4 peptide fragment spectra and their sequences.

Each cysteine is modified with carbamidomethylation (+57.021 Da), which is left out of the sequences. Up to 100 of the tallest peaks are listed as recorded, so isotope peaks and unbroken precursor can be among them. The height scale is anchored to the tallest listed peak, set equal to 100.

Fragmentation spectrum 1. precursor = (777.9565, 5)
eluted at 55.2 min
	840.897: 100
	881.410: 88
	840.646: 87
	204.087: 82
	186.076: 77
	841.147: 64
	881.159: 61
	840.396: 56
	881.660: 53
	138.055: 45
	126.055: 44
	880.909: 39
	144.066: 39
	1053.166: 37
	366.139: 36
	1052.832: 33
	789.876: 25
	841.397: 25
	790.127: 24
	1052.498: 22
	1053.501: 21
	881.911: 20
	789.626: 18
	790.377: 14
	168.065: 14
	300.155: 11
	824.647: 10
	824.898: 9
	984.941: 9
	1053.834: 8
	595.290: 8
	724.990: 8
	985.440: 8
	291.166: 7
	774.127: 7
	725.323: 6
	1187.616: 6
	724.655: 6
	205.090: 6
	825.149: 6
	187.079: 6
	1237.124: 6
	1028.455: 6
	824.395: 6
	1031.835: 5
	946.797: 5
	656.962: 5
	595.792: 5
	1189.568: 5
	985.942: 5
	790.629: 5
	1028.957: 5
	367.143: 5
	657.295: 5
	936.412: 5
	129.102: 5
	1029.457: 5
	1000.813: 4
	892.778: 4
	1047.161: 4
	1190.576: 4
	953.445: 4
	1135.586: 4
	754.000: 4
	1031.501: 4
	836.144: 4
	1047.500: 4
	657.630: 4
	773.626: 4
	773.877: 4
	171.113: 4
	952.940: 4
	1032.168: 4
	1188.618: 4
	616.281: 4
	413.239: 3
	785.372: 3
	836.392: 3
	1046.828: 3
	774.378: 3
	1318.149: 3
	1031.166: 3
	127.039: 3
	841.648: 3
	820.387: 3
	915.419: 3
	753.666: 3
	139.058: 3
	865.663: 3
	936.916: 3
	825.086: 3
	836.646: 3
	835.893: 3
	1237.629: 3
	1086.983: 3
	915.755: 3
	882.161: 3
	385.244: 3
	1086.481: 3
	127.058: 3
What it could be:
#1 IGEIKEETTVSPPHTSM[Oxidation]APAQDEERDSGK and O-linked sugar of composition HexNAc2Hex2 (+730.264 Da), position not fixed by the fragments [good, 90%]
Identified fragments: {"129.102": "y1-H2O", "138.055": "oxonium HexNAc fragment", "139.058": "oxonium HexNAc fragment iso1", "144.066": "oxonium HexNAc fragment", "168.065": "oxonium HexNAc-2H2O", "171.113": "b2", "186.076": "oxonium HexNAc-H2O", "187.079": "oxonium HexNAc-H2O iso1", "204.087": "oxonium HexNAc", "205.090": "oxonium HexNAc iso1", "291.166": "y3", "300.155": "b3", "366.139": "oxonium HexHexNAc", "367.143": "oxonium HexHexNAc iso1", "385.244": "a4", "413.239": "b4", "616.281": "y11^2+", "656.962": "y18^3+", "657.295": "y18^3+ iso1", "657.630": "y18^3+ iso2", "789.626": "Y0^4+", "789.876": "Y0^4+ iso1", "790.127": "Y0^4+ iso2", "790.377": "Y0^4+ iso3", "820.387": "y7", "840.396": "Y1^4+", "840.646": "Y1^4+ iso1", "840.897": "Y1^4+ iso2", "841.147": "Y1^4+ iso3", "936.412": "y17^2+", "936.916": "y17^2+ iso1", "952.940": "y18-CH4SO^2+", "953.445": "y18-CH4SO^2+ iso1", "984.941": "y18^2+", "985.440": "y18^2+ iso1", "985.942": "y18^2+ iso2", "1028.455": "y19^2+", "1028.957": "y19^2+ iso1", "1029.457": "y19^2+ iso2", "1052.498": "Y0^3+", "1052.832": "Y0^3+ iso1", "1053.166": "Y0^3+ iso2", "1053.501": "Y0^3+ iso3", "1187.616": "b11", "1188.618": "b11 iso1"}

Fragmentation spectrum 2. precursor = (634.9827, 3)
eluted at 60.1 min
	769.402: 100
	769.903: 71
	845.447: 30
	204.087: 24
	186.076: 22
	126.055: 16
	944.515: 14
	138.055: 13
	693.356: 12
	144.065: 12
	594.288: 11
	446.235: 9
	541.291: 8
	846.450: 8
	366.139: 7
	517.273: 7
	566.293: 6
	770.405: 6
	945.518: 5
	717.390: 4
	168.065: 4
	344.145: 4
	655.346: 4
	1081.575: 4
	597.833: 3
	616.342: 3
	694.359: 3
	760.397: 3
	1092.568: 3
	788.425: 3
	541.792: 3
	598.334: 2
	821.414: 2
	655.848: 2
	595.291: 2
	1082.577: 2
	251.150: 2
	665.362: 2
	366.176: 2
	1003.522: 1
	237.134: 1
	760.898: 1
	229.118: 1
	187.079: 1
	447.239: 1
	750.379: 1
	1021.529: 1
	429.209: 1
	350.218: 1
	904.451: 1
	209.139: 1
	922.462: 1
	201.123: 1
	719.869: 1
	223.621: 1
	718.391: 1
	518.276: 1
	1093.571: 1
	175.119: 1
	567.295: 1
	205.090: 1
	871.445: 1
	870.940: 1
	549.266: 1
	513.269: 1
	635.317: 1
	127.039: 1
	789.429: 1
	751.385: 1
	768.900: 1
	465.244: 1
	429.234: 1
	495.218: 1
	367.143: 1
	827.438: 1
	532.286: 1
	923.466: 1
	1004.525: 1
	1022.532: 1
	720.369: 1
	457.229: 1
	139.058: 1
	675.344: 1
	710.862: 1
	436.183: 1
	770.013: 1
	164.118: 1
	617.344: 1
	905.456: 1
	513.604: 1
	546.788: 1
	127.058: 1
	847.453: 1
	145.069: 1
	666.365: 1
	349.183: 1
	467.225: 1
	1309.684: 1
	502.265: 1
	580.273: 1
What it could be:
#1 VEDLHVGATVAPSSR with O-linked sugar of composition HexNAc1Hex1 (+365.132 Da); the site is not settled [good, 90%]
Identified fragments: {"138.055": "oxonium HexNAc fragment", "139.058": "oxonium HexNAc fragment iso1", "144.065": "oxonium HexNAc fragment", "145.069": "oxonium HexNAc fragment iso1", "168.065": "oxonium HexNAc-2H2O", "175.119": "y1", "186.076": "oxonium HexNAc-H2O", "187.079": "oxonium HexNAc-H2O iso1", "201.123": "a2", "204.087": "oxonium HexNAc", "205.090": "oxonium HexNAc iso1", "209.139": "internal HV-CO", "223.621": "y4^2+", "229.118": "b2", "237.134": "internal HV", "251.150": "internal LH", "344.145": "b3", "350.218": "internal LHV", "366.139": "oxonium HexHexNAc", "366.176": "internal DLH", "367.143": "oxonium HexHexNAc iso1", "429.209": "y4-NH3", "446.235": "y4", "447.239": "y4 iso1", "465.244": "internal DLHV", "495.218": "internal EDLH", "517.273": "y5", "518.276": "y5 iso1", "541.291": "y11^2+", "541.792": "y11^2+ iso1", "566.293": "a5", "567.295": "a5 iso1", "594.288": "b5", "595.291": "b5 iso1", "597.833": "y12^2+", "598.334": "y12^2+ iso1", "616.342": "y6", "617.344": "y6 iso1", "655.346": "y13^2+", "655.848": "y13^2+ iso1", "665.362": "a6", "666.365": "a6 iso1", "693.356": "b6", "694.359": "b6 iso1", "717.390": "y7", "718.391": "y7 iso1", "719.869": "y14^2+", "720.369": "y14^2+ iso1", "750.379": "b7", "751.385": "b7 iso1", "769.402": "Y0^2+", "769.903": "Y0^2+ iso1", "770.405": "Y0^2+ iso2", "788.425": "y8", "789.429": "y8 iso1", "821.414": "b8", "845.447": "y9", "846.450": "y9 iso1", "847.453": "y9 iso2", "870.940": "Y1^2+", "871.445": "Y1^2+ iso1", "904.451": "b9-H2O", "905.456": "b9-H2O iso1", "922.462": "b9", "923.466": "b9 iso1", "944.515": "y10", "945.518": "y10 iso1", "1003.522": "b10-H2O", "1004.525": "b10-H2O iso1", "1021.529": "b10", "1022.532": "b10 iso1", "1081.575": "y11", "1082.577": "y11 iso1", "1092.568": "b11", "1093.571": "b11 iso1"}

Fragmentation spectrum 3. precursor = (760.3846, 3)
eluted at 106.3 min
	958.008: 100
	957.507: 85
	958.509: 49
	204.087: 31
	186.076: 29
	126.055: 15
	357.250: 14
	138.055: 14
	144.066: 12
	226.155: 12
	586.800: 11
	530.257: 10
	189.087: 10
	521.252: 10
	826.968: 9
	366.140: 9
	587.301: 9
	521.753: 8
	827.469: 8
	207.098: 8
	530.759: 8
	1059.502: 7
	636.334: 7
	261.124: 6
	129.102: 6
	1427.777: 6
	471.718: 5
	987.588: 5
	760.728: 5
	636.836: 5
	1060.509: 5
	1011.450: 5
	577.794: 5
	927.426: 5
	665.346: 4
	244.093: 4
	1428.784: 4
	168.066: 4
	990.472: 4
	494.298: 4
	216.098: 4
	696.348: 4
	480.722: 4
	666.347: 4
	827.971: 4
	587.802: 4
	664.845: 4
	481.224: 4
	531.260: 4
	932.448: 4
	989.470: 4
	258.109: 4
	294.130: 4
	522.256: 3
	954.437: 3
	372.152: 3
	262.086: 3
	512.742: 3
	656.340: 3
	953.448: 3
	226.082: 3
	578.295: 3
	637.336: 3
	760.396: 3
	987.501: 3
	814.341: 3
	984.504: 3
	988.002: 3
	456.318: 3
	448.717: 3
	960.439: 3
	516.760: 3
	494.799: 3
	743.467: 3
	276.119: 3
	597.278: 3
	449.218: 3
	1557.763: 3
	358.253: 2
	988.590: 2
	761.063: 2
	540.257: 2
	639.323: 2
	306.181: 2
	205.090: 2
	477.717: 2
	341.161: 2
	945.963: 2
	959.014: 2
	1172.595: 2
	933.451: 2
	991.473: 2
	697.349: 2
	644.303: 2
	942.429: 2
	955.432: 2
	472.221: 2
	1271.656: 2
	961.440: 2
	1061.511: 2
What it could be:
#1 TCPKPDDLPFSTVVPLK, carrying O-linked sugar of composition HexNAc1Hex1 (+365.132 Da) at an undetermined site [good, 90%]
Identified fragments: {"129.102": "y1-H2O", "138.055": "oxonium HexNAc fragment", "144.066": "oxonium HexNAc fragment", "168.066": "oxonium HexNAc-2H2O", "186.076": "oxonium HexNAc-H2O", "189.087": "internal ST", "204.087": "oxonium HexNAc", "205.090": "oxonium HexNAc iso1", "226.155": "internal PK", "262.086": "b2", "357.250": "y3", "358.253": "y3 iso1", "366.140": "oxonium HexHexNAc", "456.318": "y4", "494.298": "y9^2+", "494.799": "y9^2+ iso1", "512.742": "b9^2+", "666.347": "internal PKPDDL", "743.467": "y7", "814.341": "b7", "826.968": "y15^2+", "827.469": "y15^2+ iso1", "827.971": "y15^2+ iso2", "927.426": "b8", "957.507": "Y0^2+", "958.008": "Y0^2+ iso1", "958.509": "Y0^2+ iso2", "959.014": "Y0^2+ iso3", "987.588": "y9", "988.590": "y9 iso1", "1427.777": "y13", "1428.784": "y13 iso1", "1557.763": "b14"}

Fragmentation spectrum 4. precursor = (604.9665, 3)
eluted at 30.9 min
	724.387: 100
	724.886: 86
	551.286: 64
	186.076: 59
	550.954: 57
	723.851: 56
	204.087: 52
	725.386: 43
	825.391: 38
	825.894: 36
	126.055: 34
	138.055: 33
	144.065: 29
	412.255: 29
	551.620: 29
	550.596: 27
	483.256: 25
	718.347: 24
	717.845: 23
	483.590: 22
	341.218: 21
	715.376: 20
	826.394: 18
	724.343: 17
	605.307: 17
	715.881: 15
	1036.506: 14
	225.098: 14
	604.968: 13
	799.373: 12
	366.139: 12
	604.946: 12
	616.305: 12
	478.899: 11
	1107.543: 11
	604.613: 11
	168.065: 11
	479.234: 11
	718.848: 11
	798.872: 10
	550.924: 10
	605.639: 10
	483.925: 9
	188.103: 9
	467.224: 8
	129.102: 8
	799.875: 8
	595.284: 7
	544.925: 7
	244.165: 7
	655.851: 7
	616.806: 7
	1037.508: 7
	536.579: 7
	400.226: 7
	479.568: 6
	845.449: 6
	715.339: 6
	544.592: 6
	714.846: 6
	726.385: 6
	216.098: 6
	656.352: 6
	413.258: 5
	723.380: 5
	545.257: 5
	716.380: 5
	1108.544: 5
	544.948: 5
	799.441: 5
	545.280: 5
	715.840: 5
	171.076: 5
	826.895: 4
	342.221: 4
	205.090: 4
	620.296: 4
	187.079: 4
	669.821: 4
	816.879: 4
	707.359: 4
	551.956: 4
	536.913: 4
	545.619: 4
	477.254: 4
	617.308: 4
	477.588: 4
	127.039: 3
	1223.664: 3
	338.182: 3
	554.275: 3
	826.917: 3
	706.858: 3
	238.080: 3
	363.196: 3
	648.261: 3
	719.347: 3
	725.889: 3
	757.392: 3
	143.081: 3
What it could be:
#1 HSLEQKPTDAPPK and O-linked sugar of composition HexNAc1Hex1 (+365.132 Da), position not fixed by the fragments [good, 90%]
Identified fragments: {"129.102": "y1-H2O", "138.055": "oxonium HexNAc fragment", "144.065": "oxonium HexNAc fragment", "168.065": "oxonium HexNAc-2H2O", "186.076": "oxonium HexNAc-H2O", "187.079": "oxonium HexNAc-H2O iso1", "204.087": "oxonium HexNAc", "205.090": "oxonium HexNAc iso1", "225.098": "b2", "244.165": "y2", "338.182": "b3", "341.218": "y3", "342.221": "y3 iso1", "363.196": "y7^2+", "366.139": "oxonium HexHexNAc", "412.255": "y4", "413.258": "y4 iso1", "467.224": "b4", "483.256": "Y0^3+", "483.590": "Y0^3+ iso1", "483.925": "Y0^3+ iso2", "550.954": "Y1^3+", "551.286": "Y1^3+ iso1", "551.620": "Y1^3+ iso2", "551.956": "Y1^3+ iso3", "554.275": "b10^2+", "595.284": "b5", "604.968": "parent^3+", "605.307": "parent^3+ iso1", "605.639": "parent^3+ iso2", "655.851": "y12^2+", "656.352": "y12^2+ iso1", "723.380": "b6", "724.387": "Y0^2+", "724.886": "Y0^2+ iso1", "725.386": "Y0^2+ iso2", "725.889": "Y0^2+ iso3", "1036.506": "b9", "1037.508": "b9 iso1", "1107.543": "b10", "1108.544": "b10 iso1", "1223.664": "y11"}

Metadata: The sample derives from Homo sapiens. Recorded for this sample: material: serum; depletion: top 12 abundant proteins depleted; extract: Jacalin lectin enrichment (T/Tn glycopeptides), high-pH fractionated. Digested with trypsin. MS2 spectra: HCD, acquired on Orbitrap Fusion.